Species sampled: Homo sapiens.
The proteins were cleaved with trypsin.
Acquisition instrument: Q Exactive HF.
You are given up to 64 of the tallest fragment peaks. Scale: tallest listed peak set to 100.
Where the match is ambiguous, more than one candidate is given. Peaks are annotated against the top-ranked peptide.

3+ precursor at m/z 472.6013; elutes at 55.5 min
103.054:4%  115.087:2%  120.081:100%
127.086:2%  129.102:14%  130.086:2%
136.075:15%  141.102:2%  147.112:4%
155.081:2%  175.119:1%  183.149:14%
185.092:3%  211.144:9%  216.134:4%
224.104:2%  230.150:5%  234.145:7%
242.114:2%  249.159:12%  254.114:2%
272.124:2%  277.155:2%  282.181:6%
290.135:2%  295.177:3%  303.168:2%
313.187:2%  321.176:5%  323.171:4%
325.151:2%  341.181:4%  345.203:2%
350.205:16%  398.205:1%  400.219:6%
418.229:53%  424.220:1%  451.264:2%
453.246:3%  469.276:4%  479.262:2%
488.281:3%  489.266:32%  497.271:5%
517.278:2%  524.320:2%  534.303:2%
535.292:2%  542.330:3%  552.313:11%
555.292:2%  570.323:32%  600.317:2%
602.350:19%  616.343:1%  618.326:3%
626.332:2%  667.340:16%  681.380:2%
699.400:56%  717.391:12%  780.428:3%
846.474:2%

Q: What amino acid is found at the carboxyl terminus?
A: Lysine, K.

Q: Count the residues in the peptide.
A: The peptide is 14 residues long.

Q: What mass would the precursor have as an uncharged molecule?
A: Take the m/z, subtract 1.00728, multiply what remains by 3, and you get 1414.782 Da.

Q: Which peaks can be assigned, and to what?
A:
m/z 147.112: y1 +K
m/z 234.145: y2 +S
m/z 321.176: y3 +S
m/z 418.229: y4 +P
m/z 489.266: y5 +A
m/z 602.350: y6 +L
m/z 699.400: y7 +P
m/z 350.205: y7^2
m/z 846.474: y8 +F
m/z 230.150: b2 +TK
m/z 570.323: b6
m/z 717.391: b7 +F
m/z 129.102: y1-H2O
m/z 130.086: y1-NH3
m/z 216.134: y2-H2O
m/z 303.168: y3-H2O
m/z 400.219: y4-H2O
m/z 453.246: b5-H2O
m/z 552.313: b6-H2O
m/z 277.155: b6-NH3^2
m/z 542.330: a6
m/z 127.086: int. GP-CO
m/z 155.081: int. GP
m/z 183.149: int. PL-CO
m/z 185.092: int. PS
m/z 211.144: int. PL
m/z 224.104: int. GPS-H2O
m/z 242.114: int. GPS
m/z 254.114: int. PSS-H2O
m/z 272.124: int. PSS
m/z 282.181: int. PLA
m/z 341.181: int. GPSV
m/z 120.081: immonium F

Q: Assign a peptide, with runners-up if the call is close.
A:
1. TKGPSVFPLAPSSK (0.99)

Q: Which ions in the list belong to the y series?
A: y1, y2, y3, y4, y5, y6, y7 and y8.